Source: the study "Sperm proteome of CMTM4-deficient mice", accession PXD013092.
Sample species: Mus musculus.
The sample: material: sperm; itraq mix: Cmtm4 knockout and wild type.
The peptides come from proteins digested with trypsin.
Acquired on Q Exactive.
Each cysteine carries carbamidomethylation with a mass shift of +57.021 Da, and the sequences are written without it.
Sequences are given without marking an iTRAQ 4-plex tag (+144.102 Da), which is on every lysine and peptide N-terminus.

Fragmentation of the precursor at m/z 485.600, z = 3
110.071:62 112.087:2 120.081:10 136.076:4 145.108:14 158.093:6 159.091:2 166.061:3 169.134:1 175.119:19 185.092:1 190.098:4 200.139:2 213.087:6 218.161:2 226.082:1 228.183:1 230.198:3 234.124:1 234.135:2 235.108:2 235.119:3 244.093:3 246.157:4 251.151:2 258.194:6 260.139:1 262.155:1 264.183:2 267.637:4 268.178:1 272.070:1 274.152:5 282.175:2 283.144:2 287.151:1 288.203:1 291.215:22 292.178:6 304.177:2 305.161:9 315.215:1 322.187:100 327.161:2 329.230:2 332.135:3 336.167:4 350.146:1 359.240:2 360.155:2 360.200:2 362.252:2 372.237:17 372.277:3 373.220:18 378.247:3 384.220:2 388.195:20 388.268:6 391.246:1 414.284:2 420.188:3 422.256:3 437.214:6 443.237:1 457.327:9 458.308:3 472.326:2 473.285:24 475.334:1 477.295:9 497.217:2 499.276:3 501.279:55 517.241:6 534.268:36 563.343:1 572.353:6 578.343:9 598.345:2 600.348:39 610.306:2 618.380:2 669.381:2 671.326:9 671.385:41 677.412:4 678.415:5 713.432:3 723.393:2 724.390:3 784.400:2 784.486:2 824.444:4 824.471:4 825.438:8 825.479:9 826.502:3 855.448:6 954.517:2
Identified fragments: y1 at 175.12; y2 at 322.19; y3 at 437.21; y4 at 534.27; y4++ at 267.64; y5 at 671.33; y5++ at 336.17; y7 at 855.45; y8 at 954.52; b1 at 274.15; b2 at 388.20; b3 at 501.28; b4 at 600.35; b5 at 671.39; y1-NH3 at 158.09; y2-H2O at 304.18; y2-NH3 at 305.16; y3-NH3 at 420.19; y4-NH3 at 517.24; y5-H2O++ at 327.16; a1 at 246.16; a2 at 360.20; a3 at 473.29; a4 at 572.35; int(PD-CO) at 185.09; int(PD) at 213.09; int(HP) at 235.12; int(IH) at 251.15; int(HPD) at 350.15; int(PDF) at 360.16; int(HPDF) at 497.22; immonium H at 110.07; immonium R-NH3 at 112.09; immonium F at 120.08; tag ion at 145.11
Possible peptides:
1. ENLVAIHPDFR 99%
Mods: only the fixed ones
Elemental formula: C63[13C]3H103N18[15N]O18
Theoretical neutral mass: 1453.7799 Da
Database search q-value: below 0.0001
From protein: von Willebrand factor A domain-containing protein 8 (Vwa8, Q8CC88)
Location: 887-897